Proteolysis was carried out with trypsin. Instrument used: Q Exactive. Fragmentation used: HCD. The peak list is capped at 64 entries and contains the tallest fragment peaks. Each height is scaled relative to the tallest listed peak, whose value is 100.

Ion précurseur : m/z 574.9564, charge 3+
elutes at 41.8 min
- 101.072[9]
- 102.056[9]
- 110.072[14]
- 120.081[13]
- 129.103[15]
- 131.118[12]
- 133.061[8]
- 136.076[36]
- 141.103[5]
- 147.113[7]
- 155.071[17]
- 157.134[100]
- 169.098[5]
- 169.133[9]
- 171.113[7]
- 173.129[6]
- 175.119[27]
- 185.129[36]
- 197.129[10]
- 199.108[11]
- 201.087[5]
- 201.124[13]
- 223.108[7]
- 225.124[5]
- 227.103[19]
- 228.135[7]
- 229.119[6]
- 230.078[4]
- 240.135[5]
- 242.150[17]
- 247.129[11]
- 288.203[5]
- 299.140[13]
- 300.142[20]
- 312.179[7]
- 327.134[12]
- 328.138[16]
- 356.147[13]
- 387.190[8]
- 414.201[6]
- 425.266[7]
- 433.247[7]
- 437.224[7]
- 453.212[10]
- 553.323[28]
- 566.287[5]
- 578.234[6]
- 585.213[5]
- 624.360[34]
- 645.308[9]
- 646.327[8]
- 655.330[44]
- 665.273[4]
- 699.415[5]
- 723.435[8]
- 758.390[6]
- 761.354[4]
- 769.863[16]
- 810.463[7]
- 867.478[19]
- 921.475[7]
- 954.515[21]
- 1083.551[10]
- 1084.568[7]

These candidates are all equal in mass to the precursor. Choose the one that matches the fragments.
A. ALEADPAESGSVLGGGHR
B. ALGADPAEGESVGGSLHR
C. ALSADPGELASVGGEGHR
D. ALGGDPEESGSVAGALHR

D, peptide ALGGDPEESGSVAGALHR.

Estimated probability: 99%
Fragment annotation: 102.056 imm. E; 110.072 imm. H; 157.134 a2; 171.113 LG internal; 175.119 y1; 185.129 b2; 199.108 PE-CO internal; 227.103 PE internal; 228.135 LGG internal; 230.078 GGD internal; 242.150 b3; 312.179 y2; 356.147 PEE internal; 414.201 b5; 425.266 y3; 553.323 y5; 624.360 y6; 646.327 y13-H2O^2; 655.330 y13^2; 723.435 y7; 761.354 y16-NH3^2; 769.863 y16^2; 810.463 y8; 867.478 y9; 954.515 y10; 1083.551 y11